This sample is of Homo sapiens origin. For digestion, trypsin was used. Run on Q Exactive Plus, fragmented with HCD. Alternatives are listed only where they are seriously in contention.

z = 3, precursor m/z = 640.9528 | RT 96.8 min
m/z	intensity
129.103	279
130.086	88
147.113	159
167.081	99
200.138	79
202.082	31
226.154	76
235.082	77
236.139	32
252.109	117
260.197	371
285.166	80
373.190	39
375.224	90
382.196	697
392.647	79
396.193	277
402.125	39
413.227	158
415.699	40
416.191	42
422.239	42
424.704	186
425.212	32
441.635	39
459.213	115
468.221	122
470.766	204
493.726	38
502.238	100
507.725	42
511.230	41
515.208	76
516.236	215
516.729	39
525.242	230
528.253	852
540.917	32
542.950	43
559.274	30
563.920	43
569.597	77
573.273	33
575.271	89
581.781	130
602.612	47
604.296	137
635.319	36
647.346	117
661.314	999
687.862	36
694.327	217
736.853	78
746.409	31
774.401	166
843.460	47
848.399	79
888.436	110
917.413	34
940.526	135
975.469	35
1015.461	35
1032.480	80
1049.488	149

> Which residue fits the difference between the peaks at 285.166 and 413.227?
Delta = 128.061; match: glutamine (Q) (residue mass 128.059).

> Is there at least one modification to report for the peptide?
Yes, it is modified: phosphorylation on S6.

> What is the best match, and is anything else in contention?
RQQDPS[+79.9663]PGSNLGGGDDLK [99%]

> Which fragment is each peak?
y1-H2O+	129.103
y1-NH3+	130.086
y1+	147.113
int. SN	202.082
y2+	260.197
b2+	285.166
y3+	375.224
b3-NH3+	396.193
b3+	413.227
b8-H3PO4++	424.704
b9-H3PO4++	468.221
b4-NH3+	511.230
b10-H3PO4++	525.242
b4+	528.253
b11-H3PO4++	581.781
y6+	604.296
y7+	661.314
b6-H3PO4+	694.327
y8+	774.401
b8-H3PO4+	848.399
y9+	888.436
y10+	975.469
y11-NH3+	1015.461
y11+	1032.480
b10-H3PO4+	1049.488

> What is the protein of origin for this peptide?
Isoform 2 of Core-binding factor subunit beta (CBFB, Q13951-2), residues 168 to 185.

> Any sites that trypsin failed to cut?
n = 1; after R1.